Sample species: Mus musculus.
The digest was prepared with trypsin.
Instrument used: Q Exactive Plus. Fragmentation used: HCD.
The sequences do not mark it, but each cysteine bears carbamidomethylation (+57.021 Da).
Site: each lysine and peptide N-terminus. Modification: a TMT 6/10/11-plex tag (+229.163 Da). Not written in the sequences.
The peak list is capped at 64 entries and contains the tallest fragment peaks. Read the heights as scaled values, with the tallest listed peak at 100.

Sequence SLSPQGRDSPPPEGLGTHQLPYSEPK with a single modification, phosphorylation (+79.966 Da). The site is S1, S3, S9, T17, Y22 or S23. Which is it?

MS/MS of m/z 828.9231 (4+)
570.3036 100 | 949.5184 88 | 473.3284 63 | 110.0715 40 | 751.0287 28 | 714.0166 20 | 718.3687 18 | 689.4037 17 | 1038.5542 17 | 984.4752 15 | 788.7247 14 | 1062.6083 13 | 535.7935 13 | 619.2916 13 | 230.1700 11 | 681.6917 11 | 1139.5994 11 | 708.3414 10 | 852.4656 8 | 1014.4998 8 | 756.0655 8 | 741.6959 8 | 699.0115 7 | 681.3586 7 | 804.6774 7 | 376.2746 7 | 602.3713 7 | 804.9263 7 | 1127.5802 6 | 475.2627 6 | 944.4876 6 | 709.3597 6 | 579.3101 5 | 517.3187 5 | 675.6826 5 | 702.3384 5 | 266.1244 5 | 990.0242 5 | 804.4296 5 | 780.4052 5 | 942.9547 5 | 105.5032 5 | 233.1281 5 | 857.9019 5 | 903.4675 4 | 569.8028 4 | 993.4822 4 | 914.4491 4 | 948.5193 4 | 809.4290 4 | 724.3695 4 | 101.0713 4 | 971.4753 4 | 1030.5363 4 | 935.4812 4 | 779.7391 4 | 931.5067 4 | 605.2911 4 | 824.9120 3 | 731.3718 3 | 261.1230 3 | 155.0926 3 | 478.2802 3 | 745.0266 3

b7++ at 478.2802, b3 at 517.3187 and b8++ at 535.7935 can be matched with the modification on S9, but not with it on S3. It is S9, and not S1, that fits b7++ at 478.2802, b3 at 517.3187 and b8++ at 535.7935. On the basis of b9++ at 619.2916, y16++ at 990.0242 and y17++ at 1038.5542, the site that fits is S9, not T17. The modification is placed on S9, which gives SLSPQGRDS[+79.9663]PPPEGLGTHQLPYSEPK.

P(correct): 99%
Assignments: 101.0713 immonium Q, 110.0715 immonium H, 230.1700 tag ion, 233.1281 int(PY-CO), 261.1230 int(PY), 266.1244 int(HQ), 376.2746 y1, 473.3284 y2, 475.2627 y6++, 478.2802 b7++, 517.3187 b3, 535.7935 b8++, 570.3036 b9-H3PO4++, 602.3713 y3, 619.2916 b9++, 689.4037 y4, 708.3414 b18+++, 751.0287 b19+++, 780.4052 b13-H3PO4++, 788.7247 b20+++, 804.4296 precursor-H3PO4++++, 804.6774 precursor-H3PO4++++ isotope, 804.9263 precursor-H3PO4++++ 2nd isotope, 852.4656 y5, 857.9019 b14++, 914.4491 b15++, 931.5067 y6-H2O, 942.9547 b16++, 944.4876 b17-H3PO4++, 949.5184 y6, 984.4752 b17-H2O++, 990.0242 y16++, 993.4822 b17++, 1038.5542 y17++, 1062.6083 y7, 1139.5994 b9-H3PO4